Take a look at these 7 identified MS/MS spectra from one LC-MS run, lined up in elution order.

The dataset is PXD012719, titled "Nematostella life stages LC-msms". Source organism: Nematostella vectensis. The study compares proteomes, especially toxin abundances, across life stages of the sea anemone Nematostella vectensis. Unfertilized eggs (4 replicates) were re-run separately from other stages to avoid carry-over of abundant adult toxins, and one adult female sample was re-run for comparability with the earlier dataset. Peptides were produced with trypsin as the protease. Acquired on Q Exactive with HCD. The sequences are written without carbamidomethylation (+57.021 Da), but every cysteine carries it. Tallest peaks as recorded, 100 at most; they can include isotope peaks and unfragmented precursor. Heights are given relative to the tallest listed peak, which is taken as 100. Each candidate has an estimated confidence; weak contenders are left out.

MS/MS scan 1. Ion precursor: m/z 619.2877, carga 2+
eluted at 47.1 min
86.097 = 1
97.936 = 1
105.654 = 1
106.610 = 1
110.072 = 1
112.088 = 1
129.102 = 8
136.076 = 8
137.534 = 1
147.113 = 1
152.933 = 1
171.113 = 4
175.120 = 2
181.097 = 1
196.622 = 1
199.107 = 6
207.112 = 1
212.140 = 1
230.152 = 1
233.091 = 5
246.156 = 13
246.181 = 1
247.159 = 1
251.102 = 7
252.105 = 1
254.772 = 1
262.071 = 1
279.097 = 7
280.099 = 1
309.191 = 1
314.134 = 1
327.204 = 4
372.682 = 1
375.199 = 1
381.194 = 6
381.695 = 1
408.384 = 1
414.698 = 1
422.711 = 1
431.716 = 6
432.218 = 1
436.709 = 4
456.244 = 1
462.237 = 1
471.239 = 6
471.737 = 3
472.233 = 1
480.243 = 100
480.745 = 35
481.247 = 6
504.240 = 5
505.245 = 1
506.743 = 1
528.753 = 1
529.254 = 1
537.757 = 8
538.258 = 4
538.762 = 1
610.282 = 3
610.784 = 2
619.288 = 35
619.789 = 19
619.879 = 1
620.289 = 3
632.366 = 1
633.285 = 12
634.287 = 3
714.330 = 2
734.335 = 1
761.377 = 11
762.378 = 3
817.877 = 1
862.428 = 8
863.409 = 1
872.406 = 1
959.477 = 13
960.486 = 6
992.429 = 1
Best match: YDPTKEEEAR 0.99
Backbone bonds with an ion: 9 of 9
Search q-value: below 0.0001
Measured neutral mass: 1236.561 Da
Residues the ladder does not order: none
Fragment annotation:
175.120	y1
246.156	y2
375.199	y3
504.240	y4
633.285	y5
761.377	y6
381.194	y6²⁺
862.428	y7
431.716	y7²⁺
959.477	y8
480.243	y8²⁺
537.757	y9²⁺
279.097	b2
734.335	b6
992.429	b8
372.682	y6-NH3²⁺
422.711	y7-H2O²⁺
471.239	y8-H2O²⁺
528.753	y9-H2O²⁺
251.102	a2
610.282	p-H2O²⁺
619.288	p²⁺
171.113	int. PT-CO
181.097	int. PT-H2O
199.107	int. PT
212.140	int. TK-H2O
230.152	int. TK
309.191	int. PTK-H2O
314.134	int. DPT
327.204	int. PTK
456.244	int. PTKE
714.330	int. PTKEEE
112.088	immonium R-NH3
136.076	immonium Y
247.159	y2 M+1
252.105	a2 M+1
280.099	b2 M+1
381.695	y6²⁺ M+1
432.218	y7²⁺ M+1
471.737	y8-H2O²⁺ M+1
480.745	y8²⁺ M+1
481.247	y8²⁺ M+2
505.245	y4 M+1
529.254	y9-H2O²⁺ M+1
538.258	y9²⁺ M+1
538.762	y9²⁺ M+2
610.784	p-H2O²⁺ M+1
619.789	p²⁺ M+1
620.289	p²⁺ M+2
634.287	y5 M+1
762.378	y6 M+1
960.486	y8 M+1

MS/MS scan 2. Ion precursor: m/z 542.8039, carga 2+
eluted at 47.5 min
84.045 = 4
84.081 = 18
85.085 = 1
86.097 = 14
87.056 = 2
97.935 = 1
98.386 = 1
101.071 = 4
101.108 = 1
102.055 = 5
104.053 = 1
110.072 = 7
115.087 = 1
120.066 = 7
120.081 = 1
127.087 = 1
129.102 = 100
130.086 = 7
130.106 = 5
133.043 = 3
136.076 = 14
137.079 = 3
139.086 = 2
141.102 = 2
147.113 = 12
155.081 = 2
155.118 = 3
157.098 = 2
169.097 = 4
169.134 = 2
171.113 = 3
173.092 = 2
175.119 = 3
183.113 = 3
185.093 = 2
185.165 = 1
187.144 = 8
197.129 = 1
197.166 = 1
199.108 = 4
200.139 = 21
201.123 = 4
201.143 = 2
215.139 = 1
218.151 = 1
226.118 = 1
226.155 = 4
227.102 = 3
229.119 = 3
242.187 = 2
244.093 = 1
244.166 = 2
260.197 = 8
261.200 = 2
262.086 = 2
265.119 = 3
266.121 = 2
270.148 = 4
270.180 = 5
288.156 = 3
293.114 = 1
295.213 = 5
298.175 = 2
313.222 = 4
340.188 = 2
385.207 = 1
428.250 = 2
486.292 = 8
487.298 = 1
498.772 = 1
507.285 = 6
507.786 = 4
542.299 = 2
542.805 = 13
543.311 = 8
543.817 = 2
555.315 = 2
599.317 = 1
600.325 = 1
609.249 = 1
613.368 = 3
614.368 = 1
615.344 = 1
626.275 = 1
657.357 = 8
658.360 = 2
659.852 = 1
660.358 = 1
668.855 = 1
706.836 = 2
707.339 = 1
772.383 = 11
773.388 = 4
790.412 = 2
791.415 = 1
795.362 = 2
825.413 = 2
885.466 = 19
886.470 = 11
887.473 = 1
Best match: AKLDGNPELK 0.99
Backbone bonds with an ion: 7 of 9
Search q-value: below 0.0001
Measured neutral mass: 1083.593 Da
Residues the ladder does not order: G5-N6, P7-E8
Fragment annotation:
147.113	y1
260.197	y2
486.292	y4
657.357	y6
772.383	y7
885.466	y8
507.285	y9²⁺
200.139	b2
313.222	b3
428.250	b4
599.317	b6
825.413	b8
129.102	y1-H2O
130.086	y1-NH3
242.187	y2-H2O
498.772	y9-NH3²⁺
183.113	b2-NH3
295.213	b3-H2O
542.805	p²⁺
340.188	int. PEL
84.045	immonium E-H2O
84.081	immonium K-NH3
86.097	immonium L/I
87.056	immonium N
101.108	immonium K
102.055	immonium E
85.085	immonium K-NH3 M+1
130.106	y1-H2O M+1
201.143	b2 M+1
261.200	y2 M+1
487.298	y4 M+1
507.786	y9²⁺ M+1
543.311	p²⁺ M+1
543.817	p²⁺ M+2
600.325	b6 M+1
658.360	y6 M+1
773.388	y7 M+1
886.470	y8 M+1
887.473	y8 M+2

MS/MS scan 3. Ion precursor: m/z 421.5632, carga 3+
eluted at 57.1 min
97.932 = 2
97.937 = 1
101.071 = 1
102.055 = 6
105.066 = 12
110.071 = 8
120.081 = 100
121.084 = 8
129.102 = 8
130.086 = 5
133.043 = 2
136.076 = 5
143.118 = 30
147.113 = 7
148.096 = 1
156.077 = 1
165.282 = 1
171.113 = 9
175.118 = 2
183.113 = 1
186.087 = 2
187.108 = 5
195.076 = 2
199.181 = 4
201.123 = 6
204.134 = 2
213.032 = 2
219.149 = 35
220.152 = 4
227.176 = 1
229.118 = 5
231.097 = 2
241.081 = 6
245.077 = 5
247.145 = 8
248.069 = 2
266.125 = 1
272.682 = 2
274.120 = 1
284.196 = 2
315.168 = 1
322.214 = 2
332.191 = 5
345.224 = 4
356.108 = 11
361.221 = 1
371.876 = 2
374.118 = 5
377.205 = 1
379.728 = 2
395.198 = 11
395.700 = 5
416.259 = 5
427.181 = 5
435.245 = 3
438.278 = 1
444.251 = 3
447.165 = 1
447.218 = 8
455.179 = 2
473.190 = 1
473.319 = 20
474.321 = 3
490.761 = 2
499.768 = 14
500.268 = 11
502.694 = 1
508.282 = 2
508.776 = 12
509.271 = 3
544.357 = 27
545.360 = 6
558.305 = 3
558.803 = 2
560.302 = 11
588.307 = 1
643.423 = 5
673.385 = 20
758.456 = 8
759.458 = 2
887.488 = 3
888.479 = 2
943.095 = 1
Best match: FVEEDVAGLRK 0.99
Backbone bonds with an ion: 8 of 10
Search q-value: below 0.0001
Measured neutral mass: 1261.668 Da
Residues the ladder does not order: G8-R10
Fragment annotation:
147.113	y1
473.319	y4
544.357	y5
272.682	y5²⁺
643.423	y6
322.214	y6²⁺
758.456	y7
379.728	y7²⁺
887.488	y8
444.251	y8²⁺
508.776	y9²⁺
558.305	y10²⁺
247.145	b2
129.102	y1-H2O
130.086	y1-NH3
435.245	y8-H2O²⁺
499.768	y9-H2O²⁺
219.149	a2
143.118	int. VA-CO
171.113	int. VA
201.123	int. VE-CO
229.118	int. VE
245.077	int. ED
356.108	int. EED-H2O
374.118	int. EED
473.190	int. VEED
102.055	immonium E
120.081	immonium F
121.084	immonium F M+1
220.152	a2 M+1
474.321	y4 M+1
500.268	y9-H2O²⁺ M+1
545.360	y5 M+1
558.803	y10²⁺ M+1
759.458	y7 M+1

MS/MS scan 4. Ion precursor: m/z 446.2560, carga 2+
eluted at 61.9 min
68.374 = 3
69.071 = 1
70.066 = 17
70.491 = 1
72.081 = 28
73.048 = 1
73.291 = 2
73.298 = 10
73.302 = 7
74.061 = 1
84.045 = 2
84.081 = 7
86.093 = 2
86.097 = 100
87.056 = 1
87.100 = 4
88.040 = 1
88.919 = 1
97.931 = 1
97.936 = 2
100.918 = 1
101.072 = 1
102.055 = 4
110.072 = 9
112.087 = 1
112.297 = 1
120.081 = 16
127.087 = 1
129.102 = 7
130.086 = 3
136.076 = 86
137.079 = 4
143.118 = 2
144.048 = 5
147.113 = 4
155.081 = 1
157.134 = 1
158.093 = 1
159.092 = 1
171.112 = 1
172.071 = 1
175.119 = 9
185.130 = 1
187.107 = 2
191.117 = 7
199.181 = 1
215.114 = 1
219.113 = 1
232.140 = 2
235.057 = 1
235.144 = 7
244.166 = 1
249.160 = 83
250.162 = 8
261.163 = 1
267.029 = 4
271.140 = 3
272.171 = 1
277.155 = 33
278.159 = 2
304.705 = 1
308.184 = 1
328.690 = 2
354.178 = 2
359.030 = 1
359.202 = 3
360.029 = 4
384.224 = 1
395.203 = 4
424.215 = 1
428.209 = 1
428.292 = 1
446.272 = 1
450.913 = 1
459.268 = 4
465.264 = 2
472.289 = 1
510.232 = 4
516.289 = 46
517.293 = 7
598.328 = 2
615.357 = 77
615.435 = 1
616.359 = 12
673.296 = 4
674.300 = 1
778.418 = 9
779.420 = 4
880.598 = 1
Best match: LYVGNLGR 0.99
Backbone bonds with an ion: 6 of 7
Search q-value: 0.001
Measured neutral mass: 890.497 Da
Residues the ladder does not order: N5-L6
Fragment annotation:
175.119	y1
232.140	y2
459.268	y4
516.289	y5
615.357	y6
308.184	y6²⁺
778.418	y7
277.155	b2
158.093	y1-NH3
215.114	y2-NH3
598.328	y6-NH3
249.160	a2
143.118	int. LG-CO
171.112	int. LG
172.071	int. GN
271.140	int. VGN
384.224	int. VGNL
72.081	immonium V
86.097	immonium L/I
87.056	immonium N
112.087	immonium R-NH3
136.076	immonium Y
87.100	immonium L/I M+1
137.079	immonium Y M+1
250.162	a2 M+1
278.159	b2 M+1
517.293	y5 M+1
616.359	y6 M+1
779.420	y7 M+1

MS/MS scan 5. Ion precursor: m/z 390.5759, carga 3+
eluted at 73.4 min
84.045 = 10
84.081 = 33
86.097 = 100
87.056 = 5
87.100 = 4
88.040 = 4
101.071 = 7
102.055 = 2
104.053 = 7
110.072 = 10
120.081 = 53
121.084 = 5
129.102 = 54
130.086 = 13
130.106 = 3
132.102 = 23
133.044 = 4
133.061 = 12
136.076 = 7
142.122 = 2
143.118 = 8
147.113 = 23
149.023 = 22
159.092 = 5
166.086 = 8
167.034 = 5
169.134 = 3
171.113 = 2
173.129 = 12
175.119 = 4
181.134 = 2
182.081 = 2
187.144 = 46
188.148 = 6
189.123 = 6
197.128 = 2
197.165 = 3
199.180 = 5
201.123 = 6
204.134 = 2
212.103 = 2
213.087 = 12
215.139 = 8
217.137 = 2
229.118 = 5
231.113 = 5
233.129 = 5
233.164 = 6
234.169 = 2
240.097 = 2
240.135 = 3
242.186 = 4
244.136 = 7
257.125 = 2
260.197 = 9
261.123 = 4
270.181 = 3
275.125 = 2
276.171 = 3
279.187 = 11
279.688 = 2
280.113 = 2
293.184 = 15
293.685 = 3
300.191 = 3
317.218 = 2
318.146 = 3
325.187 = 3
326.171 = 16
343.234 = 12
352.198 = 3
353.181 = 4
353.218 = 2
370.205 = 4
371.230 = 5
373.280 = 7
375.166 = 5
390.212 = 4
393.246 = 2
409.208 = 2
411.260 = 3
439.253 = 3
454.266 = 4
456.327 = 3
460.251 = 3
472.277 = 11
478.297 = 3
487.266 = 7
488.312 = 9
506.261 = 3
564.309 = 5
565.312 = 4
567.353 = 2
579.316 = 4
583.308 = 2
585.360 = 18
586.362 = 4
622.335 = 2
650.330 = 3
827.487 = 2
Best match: TLKELPDLIK 0.99
Backbone bonds with an ion: 8 of 9
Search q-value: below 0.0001
Measured neutral mass: 1168.706 Da
Residues the ladder does not order: T1-L2
Fragment annotation:
147.113	y1
260.197	y2
373.280	y3
187.144	y3²⁺
488.312	y4
827.487	y7
478.297	y8²⁺
215.139	b2
343.234	b3
472.277	b4
585.360	b5
293.184	b5²⁺
129.102	y1-H2O
130.086	y1-NH3
242.186	y2-H2O
197.128	b2-H2O
454.266	b4-H2O
567.353	b5-H2O
326.171	int. LPD
353.218	int. LKE-H2O
371.230	int. LKE
439.253	int. LPDL
84.045	immonium E-H2O
84.081	immonium K-NH3
86.097	immonium L/I
88.040	immonium D
102.055	immonium E
87.100	immonium L/I M+1
130.106	y1-H2O M+1
293.685	b5²⁺ M+1
586.362	b5 M+1

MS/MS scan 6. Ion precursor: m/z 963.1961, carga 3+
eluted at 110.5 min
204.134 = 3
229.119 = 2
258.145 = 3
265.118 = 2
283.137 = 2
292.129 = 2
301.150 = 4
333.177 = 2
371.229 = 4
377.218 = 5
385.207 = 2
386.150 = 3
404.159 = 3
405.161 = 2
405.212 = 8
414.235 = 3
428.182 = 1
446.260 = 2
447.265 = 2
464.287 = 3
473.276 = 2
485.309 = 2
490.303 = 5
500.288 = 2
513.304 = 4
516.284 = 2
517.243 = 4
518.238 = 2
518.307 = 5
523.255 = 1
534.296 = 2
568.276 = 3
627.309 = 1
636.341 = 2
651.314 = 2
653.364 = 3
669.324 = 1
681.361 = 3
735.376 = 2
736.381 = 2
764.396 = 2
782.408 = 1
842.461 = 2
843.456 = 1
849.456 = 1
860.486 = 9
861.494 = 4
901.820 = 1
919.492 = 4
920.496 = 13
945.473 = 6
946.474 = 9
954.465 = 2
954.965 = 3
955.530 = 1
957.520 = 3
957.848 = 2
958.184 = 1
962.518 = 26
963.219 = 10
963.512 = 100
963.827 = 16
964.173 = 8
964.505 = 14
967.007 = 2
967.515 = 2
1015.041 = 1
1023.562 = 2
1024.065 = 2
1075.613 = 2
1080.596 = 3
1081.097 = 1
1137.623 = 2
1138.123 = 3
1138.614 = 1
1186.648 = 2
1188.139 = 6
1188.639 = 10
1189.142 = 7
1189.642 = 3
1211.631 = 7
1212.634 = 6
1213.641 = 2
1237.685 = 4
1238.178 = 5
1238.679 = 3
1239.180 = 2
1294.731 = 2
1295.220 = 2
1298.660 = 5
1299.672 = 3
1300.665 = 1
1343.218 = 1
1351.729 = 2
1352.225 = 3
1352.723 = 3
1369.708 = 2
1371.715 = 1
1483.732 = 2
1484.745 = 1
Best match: GKDLVTDLLTEKELEQSKPALDFLGK 0.99
Backbone bonds with an ion: 11 of 25
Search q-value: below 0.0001
Measured neutral mass: 2886.566 Da
Residues the ladder does not order: G1-K2, D7-L8, T10-Q16, S17-K18, P19-D22, F23-L24, G25-K26
Fragment annotation:
204.134	y2
464.287	y4
860.486	y8
1075.613	y10
967.007	y17²⁺
1023.562	y18²⁺
1137.623	y20²⁺
1188.139	y21²⁺
1237.685	y22²⁺
1351.729	y24²⁺
301.150	b3
414.235	b4
513.304	b5
842.461	b8
1186.648	y11-NH3
1343.218	y24-NH3²⁺
283.137	b3-H2O
485.309	a5
957.520	p-NH3³⁺
371.229	int. KEL
861.494	y8 M+1
957.848	p-NH3³⁺ M+1
958.184	p-NH3³⁺ M+2
967.515	y17²⁺ M+1
1024.065	y18²⁺ M+1
1138.123	y20²⁺ M+1
1188.639	y21²⁺ M+1
1189.142	y21²⁺ M+2
1189.642	y21²⁺ M+3
1238.178	y22²⁺ M+1
1238.679	y22²⁺ M+2
1239.180	y22²⁺ M+3
1352.225	y24²⁺ M+1
1352.723	y24²⁺ M+2

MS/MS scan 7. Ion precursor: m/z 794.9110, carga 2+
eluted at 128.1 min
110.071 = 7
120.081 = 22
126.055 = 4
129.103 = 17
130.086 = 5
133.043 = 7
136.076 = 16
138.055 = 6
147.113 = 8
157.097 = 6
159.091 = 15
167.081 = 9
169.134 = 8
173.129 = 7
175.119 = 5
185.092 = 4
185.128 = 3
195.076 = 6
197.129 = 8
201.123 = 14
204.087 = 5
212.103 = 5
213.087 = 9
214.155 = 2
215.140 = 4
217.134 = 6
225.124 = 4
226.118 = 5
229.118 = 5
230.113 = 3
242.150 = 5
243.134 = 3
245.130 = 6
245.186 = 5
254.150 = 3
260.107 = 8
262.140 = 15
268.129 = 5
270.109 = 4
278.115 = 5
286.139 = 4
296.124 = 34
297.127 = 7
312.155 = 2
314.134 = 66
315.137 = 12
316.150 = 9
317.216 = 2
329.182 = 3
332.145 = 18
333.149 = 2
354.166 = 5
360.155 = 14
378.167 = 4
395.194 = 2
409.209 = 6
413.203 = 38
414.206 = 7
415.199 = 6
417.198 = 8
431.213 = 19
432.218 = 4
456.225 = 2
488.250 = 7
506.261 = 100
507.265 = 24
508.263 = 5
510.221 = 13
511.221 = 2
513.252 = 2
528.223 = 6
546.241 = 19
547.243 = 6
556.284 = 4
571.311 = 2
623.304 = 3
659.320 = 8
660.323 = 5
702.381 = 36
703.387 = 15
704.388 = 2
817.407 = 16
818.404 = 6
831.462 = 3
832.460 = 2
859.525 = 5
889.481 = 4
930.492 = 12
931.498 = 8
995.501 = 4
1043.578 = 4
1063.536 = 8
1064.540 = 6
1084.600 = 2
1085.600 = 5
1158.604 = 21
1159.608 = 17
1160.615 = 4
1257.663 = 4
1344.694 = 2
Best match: [+42.0106]-STTVDIIDPVPFDK 0.99
Backbone bonds with an ion: 10 of 13
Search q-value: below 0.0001
Measured neutral mass: 1587.807 Da
Residues the ladder does not order: S1-T3, P9-V10
Fragment annotation:
147.113	y1
262.140	y2
409.209	y3
506.261	y4
702.381	y6
817.407	y7
930.492	y8
1043.578	y9
1158.604	y10
1257.663	y11
332.145	b3
431.213	b4
546.241	b5
659.320	b6
129.103	y1-H2O
130.086	y1-NH3
488.250	y4-H2O
213.087	b2-H2O
314.134	b3-H2O
413.203	b4-H2O
169.134	int. PV-CO
173.129	int. TV-CO
197.129	int. PV
201.123	int. TV
217.134	int. PF-CO
229.118	int. DI
245.130	int. PF
312.155	int. DPV
316.150	int. TVD
360.155	int. PFD
417.198	int. TTVD
120.081	immonium F
315.137	b3-H2O M+1
333.149	b3 M+1
414.206	b4-H2O M+1
432.218	b4 M+1
507.265	y4 M+1
508.263	y4 M+2
547.243	b5 M+1
660.323	b6 M+1
703.387	y6 M+1
704.388	y6 M+2
818.404	y7 M+1
931.498	y8 M+1
1159.608	y10 M+1
1160.615	y10 M+2